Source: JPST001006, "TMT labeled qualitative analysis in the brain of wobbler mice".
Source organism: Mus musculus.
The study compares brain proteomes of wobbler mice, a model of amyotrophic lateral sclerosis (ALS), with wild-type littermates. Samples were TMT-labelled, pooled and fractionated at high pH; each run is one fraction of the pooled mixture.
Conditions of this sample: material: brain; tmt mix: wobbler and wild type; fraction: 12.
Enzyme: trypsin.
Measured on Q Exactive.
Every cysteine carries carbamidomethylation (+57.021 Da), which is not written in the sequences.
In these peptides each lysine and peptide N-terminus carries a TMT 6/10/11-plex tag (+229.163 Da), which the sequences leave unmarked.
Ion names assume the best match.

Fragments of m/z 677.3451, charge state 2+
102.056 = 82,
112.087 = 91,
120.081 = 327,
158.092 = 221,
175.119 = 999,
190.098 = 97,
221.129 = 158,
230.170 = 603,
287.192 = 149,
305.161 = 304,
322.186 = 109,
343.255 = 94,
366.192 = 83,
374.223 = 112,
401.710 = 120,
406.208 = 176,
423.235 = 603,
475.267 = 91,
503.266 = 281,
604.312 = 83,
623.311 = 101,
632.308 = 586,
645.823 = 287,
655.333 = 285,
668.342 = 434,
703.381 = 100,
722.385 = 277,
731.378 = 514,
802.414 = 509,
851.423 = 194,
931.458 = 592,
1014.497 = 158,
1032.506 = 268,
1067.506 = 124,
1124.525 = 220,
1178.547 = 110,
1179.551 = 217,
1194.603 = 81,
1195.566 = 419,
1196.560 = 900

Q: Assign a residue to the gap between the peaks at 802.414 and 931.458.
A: The difference is 129.044, which corresponds to glutamate (E), residue mass 129.043.

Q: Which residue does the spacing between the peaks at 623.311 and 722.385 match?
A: For a gap of 99.074, the match is valine (V), with residue mass 99.068.

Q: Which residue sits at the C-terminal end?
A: Arginine, written R.

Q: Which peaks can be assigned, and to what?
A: {"y1": 175.119, "y2": 322.186, "y3": 423.235, "y5": 623.311, "y6": 722.385, "y7": 851.423, "y9": 1067.506, "b1": 287.192, "b2": 374.223, "b3": 503.266, "b4": 632.308, "b5": 731.378, "b6": 802.414, "b7": 931.458, "b8": 1032.506, "y1-NH3": 158.092, "y2-NH3": 305.161, "y3-NH3": 406.208, "b8-H2O": 1014.497, "a3": 475.267, "a4": 604.312, "a5": 703.381, "p-H2O^2+": 668.342, "E immonium": 102.056, "R-NH3 immonium": 112.087, "F immonium": 120.081, "whole tag": 230.170}

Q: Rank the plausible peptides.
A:
1) GSEEVAETFR [0.99]

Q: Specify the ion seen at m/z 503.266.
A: m/z 503.266 is b3: the first 3 residues (GSE), charge 1+.

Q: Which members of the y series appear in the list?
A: y1, y2, y3, y5, y6, y7 and y9.

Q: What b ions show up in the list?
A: b1, b2, b3, b4, b5, b6, b7 and b8.

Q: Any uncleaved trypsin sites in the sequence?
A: Zero.